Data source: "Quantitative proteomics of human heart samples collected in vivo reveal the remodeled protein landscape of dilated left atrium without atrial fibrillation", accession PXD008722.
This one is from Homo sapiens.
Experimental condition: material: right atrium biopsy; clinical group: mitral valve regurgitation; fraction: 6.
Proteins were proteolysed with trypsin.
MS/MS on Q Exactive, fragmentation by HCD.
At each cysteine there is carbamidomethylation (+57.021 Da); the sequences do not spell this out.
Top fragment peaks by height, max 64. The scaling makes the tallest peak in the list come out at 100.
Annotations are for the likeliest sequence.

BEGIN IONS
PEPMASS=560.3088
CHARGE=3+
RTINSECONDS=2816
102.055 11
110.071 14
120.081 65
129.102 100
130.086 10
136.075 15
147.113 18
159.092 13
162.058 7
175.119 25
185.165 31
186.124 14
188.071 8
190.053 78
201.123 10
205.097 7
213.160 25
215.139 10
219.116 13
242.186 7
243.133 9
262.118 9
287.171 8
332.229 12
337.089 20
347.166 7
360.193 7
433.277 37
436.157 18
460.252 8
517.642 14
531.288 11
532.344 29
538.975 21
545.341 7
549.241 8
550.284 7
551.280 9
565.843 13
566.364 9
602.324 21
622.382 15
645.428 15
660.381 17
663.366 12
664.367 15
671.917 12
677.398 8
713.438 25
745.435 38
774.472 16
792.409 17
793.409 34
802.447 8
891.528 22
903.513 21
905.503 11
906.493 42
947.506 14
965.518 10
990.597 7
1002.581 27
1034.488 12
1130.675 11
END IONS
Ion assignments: 102.055 = E immonium, 129.102 = y(1)-H2O, 130.086 = y(1)-NH3, 147.113 = y(1), 162.058 = a(1), 190.053 = b(1), 287.171 = internal TGK, 332.229 = y(3), 337.089 = b(2), 360.193 = internal M[Oxidation]VL, 433.277 = y(4), 436.157 = b(3), 532.344 = y(5), 538.975 = prec-CH4SO³⁺, 549.241 = b(4), 565.843 = y(10)²⁺, 622.382 = y(11)²⁺, 645.428 = y(6), 671.917 = y(12)²⁺, 713.438 = y(13)-CH4SO²⁺, 745.435 = y(13)²⁺, 774.472 = y(7), 903.513 = y(8), 1002.581 = y(9), 1034.488 = b(8), 1130.675 = y(10)
Best candidate: [Acetyl]-M[Oxidation]M[Oxidation]VLKVEELVTGKK
How sure: confident
Modifications: acetylation on the N-terminus, oxidation on M1 and oxidation on M2 | Elemental formula: C73H131N17O23S2 | Calculated mass: 1677.9045 Da | Precursor mass error: +0.0 ppm | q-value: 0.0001 | Species: Homo sapiens | Neutral mass: 1677.905 Da | Residues the ladder does not order: G12-K13
Probably co-isolated: RVIQYFASIAAIGDR (3+, m/z 560.65): 175.119 = y(1), 347.166 = y(3), 460.252 = y(4), 531.288 = y(5), 602.324 = y(6), 660.381 = b(5), 965.518 = b(8)